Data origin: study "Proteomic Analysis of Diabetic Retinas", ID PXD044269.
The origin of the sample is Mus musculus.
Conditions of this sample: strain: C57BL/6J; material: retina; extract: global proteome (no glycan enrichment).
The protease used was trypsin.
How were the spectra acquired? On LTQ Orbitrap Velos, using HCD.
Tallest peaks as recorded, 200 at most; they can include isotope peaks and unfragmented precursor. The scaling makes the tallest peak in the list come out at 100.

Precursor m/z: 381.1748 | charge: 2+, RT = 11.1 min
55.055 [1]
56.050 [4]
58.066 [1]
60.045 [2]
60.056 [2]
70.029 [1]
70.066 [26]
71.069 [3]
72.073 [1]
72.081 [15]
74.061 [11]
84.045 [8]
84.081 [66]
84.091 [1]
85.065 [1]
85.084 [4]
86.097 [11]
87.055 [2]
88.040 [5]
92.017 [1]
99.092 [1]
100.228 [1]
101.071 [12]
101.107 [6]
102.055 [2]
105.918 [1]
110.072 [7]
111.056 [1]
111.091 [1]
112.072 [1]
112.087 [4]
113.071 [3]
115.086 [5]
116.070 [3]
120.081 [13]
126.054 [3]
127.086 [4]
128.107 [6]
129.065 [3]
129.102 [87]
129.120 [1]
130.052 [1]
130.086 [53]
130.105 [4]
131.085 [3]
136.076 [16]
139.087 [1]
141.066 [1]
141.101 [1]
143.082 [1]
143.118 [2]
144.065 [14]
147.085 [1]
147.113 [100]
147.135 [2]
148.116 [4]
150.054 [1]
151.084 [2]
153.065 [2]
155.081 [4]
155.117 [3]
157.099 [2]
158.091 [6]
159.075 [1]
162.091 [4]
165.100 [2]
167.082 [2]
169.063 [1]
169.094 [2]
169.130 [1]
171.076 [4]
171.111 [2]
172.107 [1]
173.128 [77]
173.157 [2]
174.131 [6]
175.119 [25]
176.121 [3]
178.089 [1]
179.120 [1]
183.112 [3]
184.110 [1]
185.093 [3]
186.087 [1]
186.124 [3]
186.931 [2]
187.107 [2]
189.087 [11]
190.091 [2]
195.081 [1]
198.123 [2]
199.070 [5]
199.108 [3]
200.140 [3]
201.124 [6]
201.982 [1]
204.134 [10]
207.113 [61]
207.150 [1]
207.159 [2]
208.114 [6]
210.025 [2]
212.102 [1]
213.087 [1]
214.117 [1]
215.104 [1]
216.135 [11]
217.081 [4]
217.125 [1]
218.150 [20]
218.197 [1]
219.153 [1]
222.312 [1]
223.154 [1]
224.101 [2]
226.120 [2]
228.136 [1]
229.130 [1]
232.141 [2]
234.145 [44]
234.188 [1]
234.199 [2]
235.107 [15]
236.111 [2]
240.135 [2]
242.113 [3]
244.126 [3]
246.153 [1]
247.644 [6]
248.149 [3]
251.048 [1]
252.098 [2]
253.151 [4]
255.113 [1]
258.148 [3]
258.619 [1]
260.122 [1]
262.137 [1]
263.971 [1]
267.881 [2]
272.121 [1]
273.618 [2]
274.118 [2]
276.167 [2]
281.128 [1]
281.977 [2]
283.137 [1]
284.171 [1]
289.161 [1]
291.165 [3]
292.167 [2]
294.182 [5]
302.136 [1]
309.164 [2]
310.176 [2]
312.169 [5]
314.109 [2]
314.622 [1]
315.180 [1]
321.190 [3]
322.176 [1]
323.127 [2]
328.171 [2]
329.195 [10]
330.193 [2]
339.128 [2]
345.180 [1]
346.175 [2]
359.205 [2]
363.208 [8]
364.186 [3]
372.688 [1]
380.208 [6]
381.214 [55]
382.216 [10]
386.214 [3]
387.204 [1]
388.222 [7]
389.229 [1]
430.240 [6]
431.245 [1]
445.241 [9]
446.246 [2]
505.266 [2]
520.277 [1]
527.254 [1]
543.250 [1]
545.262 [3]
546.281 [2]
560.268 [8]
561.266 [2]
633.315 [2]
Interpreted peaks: 175.119 y1, 232.141 y2, 329.195 y3, 430.240 y4, 545.262 y5, 217.081 b2, 158.091 y1-NH3, 312.169 y3-NH3, 207.113 y4-NH3²⁺, 527.254 y5-H2O, 199.070 b2-H2O, 88.040 a1, 189.087 a2, 70.066 imm(P), 74.061 imm(T), 112.087 imm(R-NH3), 71.069 imm(P) isotope, 176.121 y1 isotope, 190.091 a2 isotope, 431.245 y4 isotope
First choice: DTDTPGR
Assignment confidence: 90%
Chemical formula: C29H48N10O14
Calculated monoisotopic mass: 760.3351 Da
Explained intensity: 16%
Backbone bonds with an ion: 5 of 6
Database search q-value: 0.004
Source protein: Peripherin-2 (Prph2, P15499)
Position in protein: 143-149
Species: Mus musculus
Neutral mass: 760.335 Da
Order not shown by the fragments: D1-T2